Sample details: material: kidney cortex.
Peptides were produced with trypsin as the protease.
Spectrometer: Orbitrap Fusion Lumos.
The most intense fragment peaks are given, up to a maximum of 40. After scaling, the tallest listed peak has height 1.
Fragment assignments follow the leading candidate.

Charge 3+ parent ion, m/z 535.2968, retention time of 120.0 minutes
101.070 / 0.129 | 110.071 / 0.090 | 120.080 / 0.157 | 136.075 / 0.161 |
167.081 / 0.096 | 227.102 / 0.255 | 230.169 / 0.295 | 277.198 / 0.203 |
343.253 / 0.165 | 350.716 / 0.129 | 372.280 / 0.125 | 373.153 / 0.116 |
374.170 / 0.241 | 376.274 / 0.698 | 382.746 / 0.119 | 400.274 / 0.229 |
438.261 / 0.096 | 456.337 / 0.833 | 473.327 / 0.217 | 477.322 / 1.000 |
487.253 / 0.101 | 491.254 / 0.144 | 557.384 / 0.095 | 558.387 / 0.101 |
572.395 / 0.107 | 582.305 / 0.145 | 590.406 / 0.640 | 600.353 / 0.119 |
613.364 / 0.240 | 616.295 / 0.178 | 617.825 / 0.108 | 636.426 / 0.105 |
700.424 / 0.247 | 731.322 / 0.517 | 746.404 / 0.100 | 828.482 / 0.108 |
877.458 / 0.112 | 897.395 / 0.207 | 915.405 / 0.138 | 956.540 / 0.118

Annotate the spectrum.
120.080 [imm. F], 227.102 [b2], 230.169 [whole tag], 374.170 [b3], 376.274 [y1], 477.322 [y2], 487.253 [b4], 572.395 [y3-H2O], 590.406 [y3], 616.295 [b5], 731.322 [b6], 897.395 [b8-H2O], 915.405 [b8]

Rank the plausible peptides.
PEFLEDPSVLTK[TMT6plex]
Confidence: confident